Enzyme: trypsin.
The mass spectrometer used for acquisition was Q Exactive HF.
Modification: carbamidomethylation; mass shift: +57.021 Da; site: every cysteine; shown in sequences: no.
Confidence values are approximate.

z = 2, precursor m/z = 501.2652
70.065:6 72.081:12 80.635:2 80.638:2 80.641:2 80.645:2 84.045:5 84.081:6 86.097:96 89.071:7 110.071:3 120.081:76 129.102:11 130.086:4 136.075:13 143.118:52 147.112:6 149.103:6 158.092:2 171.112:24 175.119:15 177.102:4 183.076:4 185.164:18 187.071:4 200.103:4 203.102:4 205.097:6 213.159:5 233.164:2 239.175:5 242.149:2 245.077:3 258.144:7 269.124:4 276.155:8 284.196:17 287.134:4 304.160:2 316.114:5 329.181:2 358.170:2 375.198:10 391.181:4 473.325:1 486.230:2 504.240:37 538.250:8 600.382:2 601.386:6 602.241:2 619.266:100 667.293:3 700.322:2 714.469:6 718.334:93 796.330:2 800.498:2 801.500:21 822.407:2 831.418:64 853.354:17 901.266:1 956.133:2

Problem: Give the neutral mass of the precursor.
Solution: It comes to 1000.516 Da, via (m/z − 1.00728) × 2.

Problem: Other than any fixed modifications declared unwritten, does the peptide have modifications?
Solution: No, none to report.

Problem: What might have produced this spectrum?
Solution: GILVDEAER
Certainty: 0.99

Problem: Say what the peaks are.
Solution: {"72.081": "immonium V", "84.045": "immonium E-H2O", "86.097": "immonium L/I", "143.118": "a2", "158.092": "y1-NH3", "171.112": "b2", "175.119": "y1", "185.164": "internal-LV-CO", "213.159": "internal-LV", "245.077": "internal-DE", "284.196": "b3", "287.134": "y2-NH3", "304.160": "y2", "316.114": "internal-DEA", "358.170": "y3-NH3", "375.198": "y3", "486.230": "y4-H2O", "504.240": "y4", "602.241": "y5-NH3", "619.266": "y5", "700.322": "y6-H2O", "718.334": "y6", "831.418": "y7"}
Another precursor seems to contribute: FGEEFDEK (2+), giving y1 147.112, b2 205.097, y2 276.155, y3 391.181, y4 538.250, y5 667.293, y6 796.330, y7 853.354